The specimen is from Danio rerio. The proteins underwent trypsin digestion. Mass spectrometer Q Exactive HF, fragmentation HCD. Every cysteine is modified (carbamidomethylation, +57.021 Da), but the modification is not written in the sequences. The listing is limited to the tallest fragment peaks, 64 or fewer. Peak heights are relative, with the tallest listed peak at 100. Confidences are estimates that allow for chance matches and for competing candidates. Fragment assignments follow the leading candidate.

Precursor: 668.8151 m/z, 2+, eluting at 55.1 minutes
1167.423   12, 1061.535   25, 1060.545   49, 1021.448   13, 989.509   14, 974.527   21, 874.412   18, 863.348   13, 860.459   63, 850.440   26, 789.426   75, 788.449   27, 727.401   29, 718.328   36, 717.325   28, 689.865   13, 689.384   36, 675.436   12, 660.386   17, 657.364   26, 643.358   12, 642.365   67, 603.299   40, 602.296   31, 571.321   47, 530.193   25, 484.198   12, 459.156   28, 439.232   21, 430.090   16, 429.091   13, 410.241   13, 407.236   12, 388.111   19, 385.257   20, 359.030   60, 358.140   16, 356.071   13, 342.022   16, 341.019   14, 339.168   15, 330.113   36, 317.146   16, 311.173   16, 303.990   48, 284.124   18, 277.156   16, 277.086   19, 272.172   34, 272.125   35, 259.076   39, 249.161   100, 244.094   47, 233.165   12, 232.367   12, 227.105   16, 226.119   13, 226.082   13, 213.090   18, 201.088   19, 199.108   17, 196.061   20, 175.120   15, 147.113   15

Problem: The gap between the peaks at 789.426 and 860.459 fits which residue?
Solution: The peaks are 71.033 apart, matching alanine (A) with residue mass 71.037.

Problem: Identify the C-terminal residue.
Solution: Arginine, symbol R.

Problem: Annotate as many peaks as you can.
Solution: {"175.12": "y1 +R", "272.17": "y2 +P", "385.26": "y3 +I", "571.32": "y5 +GE", "642.37": "y6 +A", "789.43": "y7 +F", "860.46": "y8 +A", "989.51": "y9 +E", "1060.55": "y10 +A", "277.09": "b2 +EM[+15.9949]", "259.08": "b2-18", "284.12": "b3-64", "330.11": "b3-18", "459.16": "b4-18", "530.19": "b5-18", "272.13": "internal AEA"}

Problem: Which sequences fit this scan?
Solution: EM[+15.9949]AEAFAGEIPR - 0.99

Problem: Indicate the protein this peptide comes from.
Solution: AP-2 complex subunit alpha (ap2a1, A0AB32TP30), residues 142 to 153.

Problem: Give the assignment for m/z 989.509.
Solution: At m/z 989.509 the ion is y9, which denotes the last 9 residues (EAFAGEIPR), charge 1+.